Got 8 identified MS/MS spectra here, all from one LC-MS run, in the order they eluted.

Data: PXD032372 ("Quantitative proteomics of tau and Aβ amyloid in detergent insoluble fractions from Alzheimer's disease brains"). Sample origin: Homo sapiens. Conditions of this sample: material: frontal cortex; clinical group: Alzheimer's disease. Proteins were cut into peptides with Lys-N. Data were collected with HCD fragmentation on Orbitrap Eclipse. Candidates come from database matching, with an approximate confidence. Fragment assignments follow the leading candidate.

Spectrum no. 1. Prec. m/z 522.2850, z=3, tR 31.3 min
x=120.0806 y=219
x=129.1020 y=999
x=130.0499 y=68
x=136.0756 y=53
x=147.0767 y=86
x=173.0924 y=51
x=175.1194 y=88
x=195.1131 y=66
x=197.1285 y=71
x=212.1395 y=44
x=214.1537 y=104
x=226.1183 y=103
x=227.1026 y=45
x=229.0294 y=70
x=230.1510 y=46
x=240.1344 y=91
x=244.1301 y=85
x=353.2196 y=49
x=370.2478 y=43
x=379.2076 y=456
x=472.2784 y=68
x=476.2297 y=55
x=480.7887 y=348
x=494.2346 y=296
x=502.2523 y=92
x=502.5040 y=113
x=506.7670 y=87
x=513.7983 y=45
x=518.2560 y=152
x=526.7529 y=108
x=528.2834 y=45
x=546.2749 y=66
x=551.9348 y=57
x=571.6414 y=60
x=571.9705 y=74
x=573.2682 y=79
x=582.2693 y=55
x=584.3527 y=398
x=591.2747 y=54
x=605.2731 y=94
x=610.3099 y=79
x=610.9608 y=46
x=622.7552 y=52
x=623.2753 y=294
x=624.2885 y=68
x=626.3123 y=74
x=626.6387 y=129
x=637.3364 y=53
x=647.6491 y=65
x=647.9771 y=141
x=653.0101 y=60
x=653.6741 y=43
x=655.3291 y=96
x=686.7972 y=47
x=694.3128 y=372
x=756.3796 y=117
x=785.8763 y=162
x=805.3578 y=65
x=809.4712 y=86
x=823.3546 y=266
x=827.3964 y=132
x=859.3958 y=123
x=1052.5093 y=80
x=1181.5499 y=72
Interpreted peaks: 147.0767 (y1 +Q), 584.3527 (y5), 809.4712 (y7 +PQ), 655.3291 (b7), 756.3796 (b8 +T), 130.0499 (y1-17), 637.3364 (b7-18)
Call: KSGPSPTTPQPLRAQ
Est. probability: 0.90
Alternatives: none
Probably co-isolated: KQIM[Oxidation]GGFKETKEAEDGFR (4+), giving 175.1194 (y1), 370.2478 (b3), 379.2076 (y3), 494.2346 (y4), 623.2753 (y5), 694.3128 (y6), 823.3546 (y7), 1052.5093 (y9), 1181.5499 (y10)

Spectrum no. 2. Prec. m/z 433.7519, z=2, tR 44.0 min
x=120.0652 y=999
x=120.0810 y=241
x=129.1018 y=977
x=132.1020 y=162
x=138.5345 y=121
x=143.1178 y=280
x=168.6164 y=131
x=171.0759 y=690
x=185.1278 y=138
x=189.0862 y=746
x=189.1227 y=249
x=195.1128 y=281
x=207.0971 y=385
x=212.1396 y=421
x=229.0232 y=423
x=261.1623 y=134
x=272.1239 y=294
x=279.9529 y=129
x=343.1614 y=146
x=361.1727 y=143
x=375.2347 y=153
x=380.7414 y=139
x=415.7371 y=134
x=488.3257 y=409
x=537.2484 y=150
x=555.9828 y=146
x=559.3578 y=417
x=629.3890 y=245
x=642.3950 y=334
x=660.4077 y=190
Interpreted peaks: 120.0652 (y1 +T), 207.0971 (y2 +S), 375.2347 (b3 +KFV), 488.3257 (b4 +I), 559.3578 (b5 +A), 660.4077 (b6 +T), 189.0862 (y2-18), 361.1727 (y4-18), 642.3950 (b6-18), 185.1278 (int(IA)), 120.0810 (imm(F))
Call: KFVIATST
Est. probability: 0.99
Alternatives: none

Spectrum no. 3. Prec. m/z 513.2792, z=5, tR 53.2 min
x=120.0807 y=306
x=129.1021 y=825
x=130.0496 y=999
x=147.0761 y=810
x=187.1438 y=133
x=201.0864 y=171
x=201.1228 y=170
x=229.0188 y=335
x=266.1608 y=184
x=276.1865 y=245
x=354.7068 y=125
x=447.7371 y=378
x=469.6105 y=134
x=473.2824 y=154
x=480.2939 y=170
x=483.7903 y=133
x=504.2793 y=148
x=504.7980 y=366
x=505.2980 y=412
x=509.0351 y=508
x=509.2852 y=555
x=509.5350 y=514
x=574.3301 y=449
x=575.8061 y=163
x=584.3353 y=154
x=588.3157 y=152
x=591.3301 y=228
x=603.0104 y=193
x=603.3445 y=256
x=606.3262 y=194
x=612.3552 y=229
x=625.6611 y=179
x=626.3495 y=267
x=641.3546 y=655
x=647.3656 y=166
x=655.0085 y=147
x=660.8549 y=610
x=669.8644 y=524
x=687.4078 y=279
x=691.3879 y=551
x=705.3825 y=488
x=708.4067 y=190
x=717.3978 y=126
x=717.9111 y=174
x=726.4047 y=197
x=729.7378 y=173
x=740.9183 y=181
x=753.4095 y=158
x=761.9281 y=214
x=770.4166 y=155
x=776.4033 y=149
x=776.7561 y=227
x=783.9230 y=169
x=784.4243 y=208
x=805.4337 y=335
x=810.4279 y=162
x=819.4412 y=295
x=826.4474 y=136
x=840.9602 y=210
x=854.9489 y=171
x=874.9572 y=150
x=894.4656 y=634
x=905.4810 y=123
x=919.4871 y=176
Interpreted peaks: 147.0761 (y1 +Q), 266.1608 (b2 +KH), 480.2939 (b4 +TL), 708.4067 (b6 +VE), 354.7068 (b6^2), 894.4656 (b8 +AD), 447.7371 (b8^2), 504.2793 (b9^2 +I), 753.4095 (b14^2), 729.7378 (b20^3), 130.0496 (y1-17), 201.0864 (y2-17), 826.4474 (y16-17^2), 919.4871 (y18-17^2)
Call: KHTLVEADIGIQAERVRGVNASAQ
Est. probability: 0.90
Alternatives: none

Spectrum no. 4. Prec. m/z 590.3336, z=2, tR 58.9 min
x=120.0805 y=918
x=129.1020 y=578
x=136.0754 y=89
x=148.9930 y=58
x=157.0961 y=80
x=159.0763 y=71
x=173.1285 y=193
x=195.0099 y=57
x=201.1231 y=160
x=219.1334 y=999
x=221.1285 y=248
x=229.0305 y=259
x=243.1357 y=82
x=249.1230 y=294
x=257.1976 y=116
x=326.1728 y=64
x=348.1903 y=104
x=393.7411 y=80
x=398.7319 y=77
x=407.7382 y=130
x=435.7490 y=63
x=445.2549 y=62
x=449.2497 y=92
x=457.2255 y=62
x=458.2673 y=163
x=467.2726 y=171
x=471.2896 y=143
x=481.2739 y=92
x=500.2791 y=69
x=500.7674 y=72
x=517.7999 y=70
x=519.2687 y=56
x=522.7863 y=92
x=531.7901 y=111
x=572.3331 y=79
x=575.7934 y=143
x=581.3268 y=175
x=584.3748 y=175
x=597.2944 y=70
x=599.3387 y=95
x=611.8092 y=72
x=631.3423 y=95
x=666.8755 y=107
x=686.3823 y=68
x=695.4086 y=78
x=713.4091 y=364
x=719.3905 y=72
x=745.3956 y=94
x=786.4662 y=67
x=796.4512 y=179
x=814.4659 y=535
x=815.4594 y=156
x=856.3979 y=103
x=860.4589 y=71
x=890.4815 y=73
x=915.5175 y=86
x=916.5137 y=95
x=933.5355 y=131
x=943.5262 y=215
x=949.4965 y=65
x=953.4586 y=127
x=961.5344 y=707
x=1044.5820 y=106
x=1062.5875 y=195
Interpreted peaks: 219.1334 (y2 +TV), 257.1976 (b2 +KK), 471.2896 (b4 +DV), 584.3748 (b5 +L), 713.4091 (b6 +E), 814.4659 (b7 +T), 407.7382 (b7^2), 961.5344 (b8 +F), 481.2739 (b8^2), 1062.5875 (b9 +T), 531.7901 (b9^2), 201.1231 (y2-18), 348.1903 (y3-18), 695.4086 (b6-18), 796.4512 (b7-18), 398.7319 (b7-18^2), 943.5262 (b8-18), 1044.5820 (b9-18), 522.7863 (b9-18^2), 786.4662 (a7), 933.5355 (a8), 581.3268 (parent-18^2), 221.1285 (int(TF-28)), 243.1357 (int(LE)), 249.1230 (int(TF)), 457.2255 (int(DVLE)), 120.0805 (imm(F))
Call: KKDVLETFTV
Est. probability: 0.99
Alternatives: none

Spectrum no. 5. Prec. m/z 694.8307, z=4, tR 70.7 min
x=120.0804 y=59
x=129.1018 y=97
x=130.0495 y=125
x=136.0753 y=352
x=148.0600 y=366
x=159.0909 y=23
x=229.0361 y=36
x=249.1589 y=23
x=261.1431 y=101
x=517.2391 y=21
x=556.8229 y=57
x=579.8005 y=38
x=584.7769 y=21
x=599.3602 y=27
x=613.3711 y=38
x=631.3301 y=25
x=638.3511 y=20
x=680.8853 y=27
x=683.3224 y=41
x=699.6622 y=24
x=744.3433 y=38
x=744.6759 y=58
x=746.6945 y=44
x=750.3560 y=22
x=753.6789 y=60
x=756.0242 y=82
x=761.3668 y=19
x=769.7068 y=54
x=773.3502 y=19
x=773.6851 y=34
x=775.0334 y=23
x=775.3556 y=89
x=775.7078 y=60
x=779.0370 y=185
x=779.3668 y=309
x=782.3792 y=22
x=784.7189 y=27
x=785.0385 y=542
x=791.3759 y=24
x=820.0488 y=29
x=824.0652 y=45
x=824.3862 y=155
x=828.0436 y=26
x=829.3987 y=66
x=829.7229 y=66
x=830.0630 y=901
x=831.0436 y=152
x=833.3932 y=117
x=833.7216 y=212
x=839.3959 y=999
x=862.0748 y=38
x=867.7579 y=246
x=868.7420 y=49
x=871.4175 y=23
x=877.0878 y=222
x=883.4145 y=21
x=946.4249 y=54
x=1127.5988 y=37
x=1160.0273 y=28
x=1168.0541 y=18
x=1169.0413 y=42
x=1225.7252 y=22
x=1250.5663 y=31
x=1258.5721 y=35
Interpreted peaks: 148.0600 (y1 +E), 261.1431 (y2 +I), 744.3433 (y12^2), 883.4145 (y22^3), 579.8005 (b10^2), 775.3556 (b13^2 +MME), 517.2391 (b13^3), 946.4249 (b16^2 +LND), 683.3224 (b17^3 +R), 756.0242 (b19^3 +FA), 785.0385 (b20^3 +S), 1258.5721 (b21^2 +Y), 839.3959 (b21^3), 877.0878 (b22^3 +I), 130.0495 (y1-18), 1168.0541 (b20-18^2), 120.0804 (imm(F)), 136.0753 (imm(Y))
Call: KETRASERAEMMELNDRFASYIE
Est. probability: 0.90
Alternatives: none

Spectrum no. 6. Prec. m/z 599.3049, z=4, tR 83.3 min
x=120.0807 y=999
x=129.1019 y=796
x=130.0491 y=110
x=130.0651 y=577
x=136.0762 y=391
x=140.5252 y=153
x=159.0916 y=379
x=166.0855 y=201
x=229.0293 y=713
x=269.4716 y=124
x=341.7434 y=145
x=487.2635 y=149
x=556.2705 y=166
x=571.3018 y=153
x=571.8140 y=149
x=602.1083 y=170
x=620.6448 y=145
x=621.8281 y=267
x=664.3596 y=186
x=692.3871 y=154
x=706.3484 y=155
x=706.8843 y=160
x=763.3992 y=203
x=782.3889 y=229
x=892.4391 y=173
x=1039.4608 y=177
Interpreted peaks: 763.3992 (y6), 892.4391 (y7 +E), 1039.4608 (y8 +M[Oxidation]), 571.3018 (b10^2), 621.8281 (b11^2 +T), 129.1019 (y1-18), 136.0762 (imm(Y)), 159.0916 (imm(W))
Call: KNKGIIWGEDTLM[Oxidation]EYLENPK
Est. probability: 0.90
Alternatives: none

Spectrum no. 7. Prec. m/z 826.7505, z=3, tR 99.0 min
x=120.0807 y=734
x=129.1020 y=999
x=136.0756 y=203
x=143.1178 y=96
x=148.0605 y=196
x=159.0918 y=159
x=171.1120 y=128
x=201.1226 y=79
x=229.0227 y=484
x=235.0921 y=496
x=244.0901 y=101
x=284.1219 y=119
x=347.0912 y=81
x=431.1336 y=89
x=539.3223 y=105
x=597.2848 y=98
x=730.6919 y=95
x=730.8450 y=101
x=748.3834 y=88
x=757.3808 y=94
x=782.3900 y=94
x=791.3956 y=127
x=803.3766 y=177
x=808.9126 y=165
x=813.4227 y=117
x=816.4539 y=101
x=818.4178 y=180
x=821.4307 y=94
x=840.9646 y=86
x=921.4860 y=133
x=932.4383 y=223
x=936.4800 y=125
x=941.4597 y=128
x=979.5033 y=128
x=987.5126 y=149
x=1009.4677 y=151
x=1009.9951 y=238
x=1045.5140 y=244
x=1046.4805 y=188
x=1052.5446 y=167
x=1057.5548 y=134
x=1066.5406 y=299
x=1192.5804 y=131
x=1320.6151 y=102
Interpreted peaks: 148.0605 (y1 +E), 235.0921 (y2 +S), 816.4539 (y7), 803.3766 (b7), 932.4383 (b8 +E), 1045.5140 (b9 +I), 1192.5804 (b10 +F), 1320.6151 (b11 +Q), 120.0807 (imm(F))
Call: KEDTESLEIFQNEVARQLISE
Est. probability: 0.90
Alternatives: none

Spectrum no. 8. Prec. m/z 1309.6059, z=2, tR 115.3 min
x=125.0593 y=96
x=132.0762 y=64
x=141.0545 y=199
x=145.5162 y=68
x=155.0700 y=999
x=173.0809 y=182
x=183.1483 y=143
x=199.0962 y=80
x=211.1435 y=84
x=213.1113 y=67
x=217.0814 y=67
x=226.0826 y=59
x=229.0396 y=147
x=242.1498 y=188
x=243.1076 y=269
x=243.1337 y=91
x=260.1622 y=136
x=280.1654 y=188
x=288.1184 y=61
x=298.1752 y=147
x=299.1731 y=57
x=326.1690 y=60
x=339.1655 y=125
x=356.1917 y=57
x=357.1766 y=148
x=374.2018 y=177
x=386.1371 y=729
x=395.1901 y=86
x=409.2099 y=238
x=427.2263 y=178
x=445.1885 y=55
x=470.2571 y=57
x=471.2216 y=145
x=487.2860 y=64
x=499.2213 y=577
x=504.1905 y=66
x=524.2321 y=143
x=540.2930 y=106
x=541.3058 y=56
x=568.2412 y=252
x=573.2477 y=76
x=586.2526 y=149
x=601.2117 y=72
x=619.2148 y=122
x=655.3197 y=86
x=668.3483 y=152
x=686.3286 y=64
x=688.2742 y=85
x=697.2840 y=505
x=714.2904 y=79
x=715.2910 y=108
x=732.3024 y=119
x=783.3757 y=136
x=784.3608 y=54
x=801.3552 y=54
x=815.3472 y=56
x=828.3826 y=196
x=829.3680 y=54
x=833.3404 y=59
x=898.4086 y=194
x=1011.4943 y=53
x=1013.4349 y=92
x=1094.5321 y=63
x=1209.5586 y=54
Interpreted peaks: 260.1622 (y2 +QL), 374.2018 (y3 +N), 487.2860 (y4 +L), 386.1371 (b3 +[Acetyl]-MDP), 499.2213 (b4 +L), 586.2526 (b5 +S), 715.2910 (b6 +E), 828.3826 (b7 +L), 242.1498 (y2-18), 243.1337 (y2-17), 356.1917 (y3-18), 357.1766 (y3-17), 470.2571 (y4-17), 568.2412 (b5-18), 697.2840 (b6-18), 280.1654 (int(PLS-18)), 288.1184 (int(SEA)), 298.1752 (int(PLS)), 299.1731 (int(ALN)), 326.1690 (int(DPL)), 427.2263 (int(ALNQ)), 445.1885 (int(DDLT))
Call: [Acetyl]-MDPLSELQDDLTLDDTSEALNQL
Est. probability: 0.90
Alternatives: none